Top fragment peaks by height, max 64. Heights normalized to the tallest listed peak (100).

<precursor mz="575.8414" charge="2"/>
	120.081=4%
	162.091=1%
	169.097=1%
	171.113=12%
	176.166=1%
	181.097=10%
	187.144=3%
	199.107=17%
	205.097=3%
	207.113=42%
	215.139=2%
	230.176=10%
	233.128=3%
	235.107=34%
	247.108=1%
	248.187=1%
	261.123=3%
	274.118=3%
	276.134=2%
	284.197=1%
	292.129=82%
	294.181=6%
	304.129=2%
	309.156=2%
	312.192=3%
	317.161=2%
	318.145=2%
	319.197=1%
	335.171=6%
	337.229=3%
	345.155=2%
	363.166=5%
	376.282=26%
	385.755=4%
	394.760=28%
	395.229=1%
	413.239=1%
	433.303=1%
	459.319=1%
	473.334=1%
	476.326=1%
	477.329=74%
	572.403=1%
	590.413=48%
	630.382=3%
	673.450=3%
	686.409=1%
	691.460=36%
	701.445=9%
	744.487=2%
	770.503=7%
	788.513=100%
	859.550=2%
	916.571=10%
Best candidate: SFGAPTITK[TMT6plex] (confidence 99%)
Calculated mass: 1149.6597 Da | Intensity explained: 92% | Bond coverage: 7 of 8 | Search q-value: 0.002 | Protein match: Chaperonin GroEL (groEL, P0A6F7) | Protein positions: 43-51 | Species: Escherichia coli | Observed mass: 1149.668 Da | Residues whose order the peaks leave open: S1-F2
Fragment ions: 120.081 is immonium F, 169.097 is AP internal, 171.113 is PT-CO internal, 181.097 is PT-H2O internal, 187.144 is TI-CO internal, 199.107 is PT internal, 205.097 is FG internal, 207.113 is a2, 215.139 is TI internal, 235.107 is b2, 274.118 is b3-H2O, 276.134 is FGA internal, 292.129 is b3, 294.181 is PTI-H2O internal, 312.192 is PTI internal, 335.171 is a4, 337.229 is y4-H2O²⁺, 345.155 is b4-H2O, 363.166 is b4, 376.282 is y1, 385.755 is y5-H2O²⁺, 394.760 is y5²⁺, 413.239 is PTIT internal, 459.319 is y2-H2O, 477.329 is y2, 572.403 is y3-H2O, 590.413 is y3, 673.450 is y4-H2O, 691.460 is y4, 770.503 is y5-H2O, 788.513 is y5, 859.550 is y6, 916.571 is y7

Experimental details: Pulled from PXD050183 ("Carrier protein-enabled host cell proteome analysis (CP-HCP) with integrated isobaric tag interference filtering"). Species: Escherichia coli. The study tests how a high-abundance recombinant protein (BSA) interferes with quantification of E. coli host cell proteins in TMT-multiplexed carrier-proteome experiments. It compares MS2 and MS3 (SPS with real-time search) acquisition methods and introduces an interference detection channel to flag co-isolation and co-fragmentation. The protease here was trypsin. Acquisition details: instrument Orbitrap Fusion, fragmentation HCD.